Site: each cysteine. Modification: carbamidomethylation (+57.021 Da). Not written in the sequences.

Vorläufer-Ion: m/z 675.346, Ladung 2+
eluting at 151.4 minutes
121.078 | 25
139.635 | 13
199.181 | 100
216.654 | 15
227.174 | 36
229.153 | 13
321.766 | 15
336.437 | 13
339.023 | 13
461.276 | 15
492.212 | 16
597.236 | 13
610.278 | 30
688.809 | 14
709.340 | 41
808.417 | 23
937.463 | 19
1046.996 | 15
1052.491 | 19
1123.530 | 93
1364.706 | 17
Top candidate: LIADEVVCAFGR
Conf.: 99%
Calculated mass: 1348.6809 Da; Intensity explained: 65%; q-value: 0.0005; Observed mass: 1348.677 Da; Order not shown by the fragments: C8-R12
Marked peaks: 199.181 (a2), 1123.530 (y10), 709.340 (y6), 227.174 (b2), 610.278 (y5), 808.417 (y7), 937.463 (y8), 1052.491 (y9)

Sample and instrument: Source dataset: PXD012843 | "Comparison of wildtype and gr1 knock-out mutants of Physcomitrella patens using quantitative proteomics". Material from Physcomitrium patens was analysed. Conditions of this sample: material: protonema; treatment: low light; mixed genotypes: wild type background (plastid roGFP2 sensor line) and gr1 knockout. The protease here was trypsin. Spectra were acquired by HCD fragmentation; the instrument was Q Exactive.